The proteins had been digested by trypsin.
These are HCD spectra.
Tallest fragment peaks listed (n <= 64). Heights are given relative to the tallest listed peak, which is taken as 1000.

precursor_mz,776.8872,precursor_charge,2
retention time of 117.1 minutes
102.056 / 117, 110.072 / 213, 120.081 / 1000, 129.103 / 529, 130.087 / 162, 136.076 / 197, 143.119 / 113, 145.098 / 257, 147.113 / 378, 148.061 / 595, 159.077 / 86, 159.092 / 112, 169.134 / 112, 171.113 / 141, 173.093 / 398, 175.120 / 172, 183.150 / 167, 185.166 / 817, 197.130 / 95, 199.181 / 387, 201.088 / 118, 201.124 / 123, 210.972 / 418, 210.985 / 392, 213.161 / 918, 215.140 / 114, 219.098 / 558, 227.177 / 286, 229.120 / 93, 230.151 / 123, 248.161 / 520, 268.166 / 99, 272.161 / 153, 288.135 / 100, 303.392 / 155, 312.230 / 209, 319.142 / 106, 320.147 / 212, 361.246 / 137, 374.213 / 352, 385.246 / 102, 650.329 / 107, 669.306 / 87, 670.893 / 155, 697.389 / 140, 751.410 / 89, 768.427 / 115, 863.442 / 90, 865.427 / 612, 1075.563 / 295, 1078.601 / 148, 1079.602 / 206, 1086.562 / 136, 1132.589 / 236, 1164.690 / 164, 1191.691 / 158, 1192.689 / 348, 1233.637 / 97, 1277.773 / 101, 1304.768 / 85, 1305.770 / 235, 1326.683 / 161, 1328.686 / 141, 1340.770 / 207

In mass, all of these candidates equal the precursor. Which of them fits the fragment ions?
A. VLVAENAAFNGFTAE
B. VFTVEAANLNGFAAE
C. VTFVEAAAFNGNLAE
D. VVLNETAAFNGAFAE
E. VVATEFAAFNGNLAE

The answer is VLVAENAAFNGFTAE, option A. How many b and y ions does each candidate match? 9 for A, 2 for B, 3 for C, 3 for D and 2 for E.

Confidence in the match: very strong
Ions assigned: 148.06 y1, 219.10 y2, 320.15 y3, 213.16 b2, 312.23 b3, 697.39 b7, 768.43 b8, 1086.56 b11, 1233.64 b12, 201.09 y2-H2O, 185.17 a2, 319.14 internal FNG, 102.06 Imm-E, 120.08 Imm-F